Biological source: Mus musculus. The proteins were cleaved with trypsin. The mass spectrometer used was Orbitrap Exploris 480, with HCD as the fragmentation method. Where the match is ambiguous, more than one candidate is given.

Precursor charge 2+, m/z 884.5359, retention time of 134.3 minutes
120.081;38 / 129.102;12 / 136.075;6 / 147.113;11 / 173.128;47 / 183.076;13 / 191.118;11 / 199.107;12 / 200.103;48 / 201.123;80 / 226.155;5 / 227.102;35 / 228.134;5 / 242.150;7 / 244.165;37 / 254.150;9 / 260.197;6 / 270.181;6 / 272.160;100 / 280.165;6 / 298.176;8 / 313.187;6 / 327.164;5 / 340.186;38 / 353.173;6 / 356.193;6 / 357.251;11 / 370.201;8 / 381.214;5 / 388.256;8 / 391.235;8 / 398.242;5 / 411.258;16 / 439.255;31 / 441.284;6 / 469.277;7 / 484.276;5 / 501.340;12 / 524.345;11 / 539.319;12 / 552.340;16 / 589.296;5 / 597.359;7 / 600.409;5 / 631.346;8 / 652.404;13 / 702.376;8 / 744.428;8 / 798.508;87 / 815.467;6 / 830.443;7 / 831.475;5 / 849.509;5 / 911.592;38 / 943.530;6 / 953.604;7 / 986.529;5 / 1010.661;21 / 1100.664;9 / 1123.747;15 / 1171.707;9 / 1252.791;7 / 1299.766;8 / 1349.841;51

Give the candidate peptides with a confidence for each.
* SIAFPELVLPTVLQLK 99%

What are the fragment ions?
  120.081 F immonium
  129.102 y1-H2O
  147.113 y1
  173.128 a2
  199.107 int(PT)
  201.123 b2
  227.102 int(PE)
  242.150 int(LQ)
  244.165 a3
  254.150 b3-H2O
  260.197 y2
  272.160 b3
  280.165 int(PTV-H2O)
  298.176 int(PTV)
  340.186 int(PEL)
  388.256 y3
  411.258 int(VLPT)
  439.255 int(PELV)
  501.340 y4
  539.319 int(PTVLQ)
  552.340 int(PELVL)
  600.409 y5
  652.404 int(PTVLQL)
  798.508 y7
  911.592 y8
  1010.661 y9
  1123.747 y10
  1252.791 y11
  1349.841 y12

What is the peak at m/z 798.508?
Ion: y7. m/z: 798.508. Corresponds to the last 7 residues (PTVLQLK), charge 1+.